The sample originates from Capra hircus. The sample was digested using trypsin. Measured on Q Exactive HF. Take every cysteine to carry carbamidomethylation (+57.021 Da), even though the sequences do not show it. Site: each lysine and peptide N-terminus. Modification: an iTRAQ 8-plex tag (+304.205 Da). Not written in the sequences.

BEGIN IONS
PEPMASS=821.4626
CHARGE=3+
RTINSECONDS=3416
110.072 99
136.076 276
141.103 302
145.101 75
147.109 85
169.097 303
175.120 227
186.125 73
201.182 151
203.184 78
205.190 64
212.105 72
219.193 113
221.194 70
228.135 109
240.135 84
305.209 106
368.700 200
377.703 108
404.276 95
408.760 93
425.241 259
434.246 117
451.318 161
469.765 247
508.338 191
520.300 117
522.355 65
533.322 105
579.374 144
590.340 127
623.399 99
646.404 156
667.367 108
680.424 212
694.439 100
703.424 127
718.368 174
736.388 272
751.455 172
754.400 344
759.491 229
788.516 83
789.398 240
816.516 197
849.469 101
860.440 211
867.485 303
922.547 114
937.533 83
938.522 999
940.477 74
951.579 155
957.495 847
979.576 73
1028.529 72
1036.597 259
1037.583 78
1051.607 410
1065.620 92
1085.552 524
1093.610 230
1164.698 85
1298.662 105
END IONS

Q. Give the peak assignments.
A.
y1 +R	175.12
y7	718.37
y8 +A	789.40
y9 +A	860.44
y10 +P	957.50
y11 +A	1028.53
y12 +G	1085.55
y14 +NV	1298.66
b2 +TN	520.30
b3 +F	667.37
b4 +S	754.40
b5 +L	867.49
b6 +A	938.52
b7 +I	1051.61
b8 +L	1164.70
y10-NH3	940.48
b4-H2O	736.39
b5-H2O	849.47
internal AP-CO	141.10
internal AP	169.10
internal LN	228.14
internal APA	240.14

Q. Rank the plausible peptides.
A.
1. TNFSLAILNVGAPAAGMNAAVR | 0.90

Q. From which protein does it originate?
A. 6-phosphofructokinase type B (PFKL, A0A452DL47), residues 421 to 442 (not unique: other genes encoding it, 4).

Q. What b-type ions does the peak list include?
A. b2, b3, b4, b5, b6, b7 and b8.